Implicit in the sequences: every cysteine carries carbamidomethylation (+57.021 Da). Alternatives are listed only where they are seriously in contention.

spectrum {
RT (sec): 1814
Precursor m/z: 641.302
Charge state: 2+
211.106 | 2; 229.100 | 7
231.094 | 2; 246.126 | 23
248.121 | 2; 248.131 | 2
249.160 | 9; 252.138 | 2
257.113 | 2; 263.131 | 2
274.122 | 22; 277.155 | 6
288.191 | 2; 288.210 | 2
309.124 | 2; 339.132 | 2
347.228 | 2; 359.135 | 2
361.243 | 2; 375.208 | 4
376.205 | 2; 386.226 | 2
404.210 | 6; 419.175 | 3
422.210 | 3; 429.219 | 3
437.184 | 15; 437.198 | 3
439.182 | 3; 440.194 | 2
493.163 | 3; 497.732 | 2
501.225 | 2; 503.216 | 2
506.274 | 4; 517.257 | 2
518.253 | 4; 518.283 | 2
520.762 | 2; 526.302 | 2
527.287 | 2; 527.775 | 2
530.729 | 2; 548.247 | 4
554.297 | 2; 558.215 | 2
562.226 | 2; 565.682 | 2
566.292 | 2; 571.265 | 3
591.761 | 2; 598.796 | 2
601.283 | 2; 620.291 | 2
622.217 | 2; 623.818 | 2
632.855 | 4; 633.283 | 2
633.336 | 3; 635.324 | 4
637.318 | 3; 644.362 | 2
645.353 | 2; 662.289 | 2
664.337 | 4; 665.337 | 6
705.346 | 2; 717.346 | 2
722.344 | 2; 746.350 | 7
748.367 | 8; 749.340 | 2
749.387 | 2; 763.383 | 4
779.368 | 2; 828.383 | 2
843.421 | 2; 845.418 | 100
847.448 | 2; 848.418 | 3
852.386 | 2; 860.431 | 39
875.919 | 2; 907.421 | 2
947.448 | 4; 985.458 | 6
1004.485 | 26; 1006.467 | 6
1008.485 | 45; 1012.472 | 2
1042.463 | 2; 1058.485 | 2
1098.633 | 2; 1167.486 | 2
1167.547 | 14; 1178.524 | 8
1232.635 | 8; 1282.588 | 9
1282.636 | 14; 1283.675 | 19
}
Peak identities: internal PM = 229.10 | a2 = 246.13 | b2 = 274.12 | y4 = 404.21 | b3-H2O = 419.18 | b3 = 437.18 | y5-NH3 = 501.23 | y5 = 518.25 | y7 = 748.37 | y8-NH3 = 828.38 | y8 = 845.42 | y9 = 1008.49
Plausible peptides:
1. CLYPMVNEGAK, 99%
Chemical formula: C55H88N14O17S2
Calculated monoisotopic mass: 1280.5893 Da
Bond coverage: 5 of 10
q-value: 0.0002
From protein: Multifunctional fatty acid oxidation complex subunit alpha FadJ (fadJ, A0A0H3CEI3)
Residues: 610-620
Organism: Caulobacter vibrioides
Observed mass: 1280.589 Da
Stretches of unproven order: C1-L2, M5-V6, E8-K11
Probably co-isolated: LYGSPQEMSLR (2+), giving b2 = 277.16 | y4 = 506.27 | y7 = 860.43 | y9 = 1004.49 | y10 = 1167.55

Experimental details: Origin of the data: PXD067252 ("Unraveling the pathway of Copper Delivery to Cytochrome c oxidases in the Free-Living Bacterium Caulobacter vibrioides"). Sample: Caulobacter vibrioides NA1000. Conditions of this sample: strain: NA1000; material: whole cells. Cleaved with trypsin. The experiment used timsTOF Pro as its mass spectrometer.